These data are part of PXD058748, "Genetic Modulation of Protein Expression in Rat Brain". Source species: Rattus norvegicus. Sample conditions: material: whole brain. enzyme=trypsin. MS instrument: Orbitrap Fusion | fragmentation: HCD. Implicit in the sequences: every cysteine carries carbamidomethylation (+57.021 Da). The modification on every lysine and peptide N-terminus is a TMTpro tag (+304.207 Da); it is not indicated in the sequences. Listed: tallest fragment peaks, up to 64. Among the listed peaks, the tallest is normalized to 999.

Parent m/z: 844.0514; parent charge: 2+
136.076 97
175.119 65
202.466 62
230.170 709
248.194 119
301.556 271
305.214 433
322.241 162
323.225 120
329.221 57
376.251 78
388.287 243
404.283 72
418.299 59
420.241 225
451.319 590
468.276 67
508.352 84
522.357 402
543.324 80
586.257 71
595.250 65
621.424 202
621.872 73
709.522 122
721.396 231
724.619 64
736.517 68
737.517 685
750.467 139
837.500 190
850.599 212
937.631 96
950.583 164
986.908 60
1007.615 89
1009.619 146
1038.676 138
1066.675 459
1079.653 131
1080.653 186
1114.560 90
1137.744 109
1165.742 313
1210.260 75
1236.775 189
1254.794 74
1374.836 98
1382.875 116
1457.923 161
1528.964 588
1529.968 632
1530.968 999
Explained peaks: 451.319 (y(1)+ +K), 522.357 (y(2)+ +A), 621.424 (y(3)+ +V), 750.467 (y(4)+ +E), 837.500 (y(5)+ +S), 950.583 (y(6)+ +L), 737.517 (b(1)+ +K), 850.599 (b(2)+ +L), 937.631 (b(3)+ +S), 1066.675 (b(4)+ +E), 1165.742 (b(5)+ +V), 1236.775 (b(6)+ +A), 709.522 (a(1)+), 1038.676 (a(4)+), 1137.744 (a(5)+), 305.214 (tag ion)
Best hit: KLSEVAK
Match confidence: confident, 99%
Elemental formula: C58[13C]21H138N12[15N]6O20; Theoretical neutral mass: 1686.0861 Da; Share of listed intensity explained: 40%; Bonds covered: 6 of 6; Source protein: Omega-amidase NIT2 (Nit2, Q497B0); Taxon: Rattus norvegicus; Precursor neutral mass: 1686.088 Da; Residues the ladder does not order: none